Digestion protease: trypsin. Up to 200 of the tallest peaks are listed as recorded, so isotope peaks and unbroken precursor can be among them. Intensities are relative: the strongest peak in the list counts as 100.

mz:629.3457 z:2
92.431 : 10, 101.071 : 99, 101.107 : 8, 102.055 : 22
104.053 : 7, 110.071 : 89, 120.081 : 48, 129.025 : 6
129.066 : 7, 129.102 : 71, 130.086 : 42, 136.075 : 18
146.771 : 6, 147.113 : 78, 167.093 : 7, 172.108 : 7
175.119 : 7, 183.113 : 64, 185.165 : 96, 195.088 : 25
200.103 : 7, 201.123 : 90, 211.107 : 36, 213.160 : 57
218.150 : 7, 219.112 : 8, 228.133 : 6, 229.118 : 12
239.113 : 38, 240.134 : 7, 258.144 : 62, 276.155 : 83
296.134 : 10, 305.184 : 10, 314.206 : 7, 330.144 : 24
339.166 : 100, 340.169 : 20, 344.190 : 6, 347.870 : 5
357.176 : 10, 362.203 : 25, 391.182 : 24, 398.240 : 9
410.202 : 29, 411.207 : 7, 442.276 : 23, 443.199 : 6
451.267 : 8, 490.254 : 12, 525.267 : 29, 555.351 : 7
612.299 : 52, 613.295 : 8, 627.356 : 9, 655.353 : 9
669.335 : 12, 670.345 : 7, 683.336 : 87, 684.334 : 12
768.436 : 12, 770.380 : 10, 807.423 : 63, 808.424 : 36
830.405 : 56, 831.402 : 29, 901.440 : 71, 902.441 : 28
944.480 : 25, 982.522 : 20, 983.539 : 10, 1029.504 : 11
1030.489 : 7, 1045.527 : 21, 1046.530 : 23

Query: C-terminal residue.
Lysine, written K.

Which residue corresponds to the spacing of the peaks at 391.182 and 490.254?
They sit 99.072 apart, and that matches valine (V) (residue mass 99.068).

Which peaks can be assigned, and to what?
* 185.17 = a2
* 110.07 = Imm-H
* 276.16 = y2
* 147.11 = y1
* 129.10 = y1-H2O
* 807.42 = y7
* 258.14 = y2-H2O
* 213.16 = b2
* 120.08 = Imm-F
* 130.09 = y1-NH3
* 808.42 = y7 isotope
* 944.48 = y8
* 391.18 = y3
* 1046.53 = y9 isotope
* 102.06 = Imm-E
* 1045.53 = y9
* 982.52 = b9
* 490.25 = y4
* 768.44 = b7
* 296.13 = internal-THG
* 627.36 = a6
* 655.35 = b6
* 101.11 = Imm-K
* 451.27 = b4
* 314.21 = b3
* 443.20 = internal-THGF

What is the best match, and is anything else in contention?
{"VITHGFIVDEK": "99%"}
Likely interfering peptide: EVQAFASYGSAK, 2+, precursor 629.31. Ions: y2 218.15, b2 229.12, y3 305.18, b3 357.18, y4 362.20, y5 525.27, y6 612.30, y7 683.34, y8 830.41, y9 901.44, y10 1029.50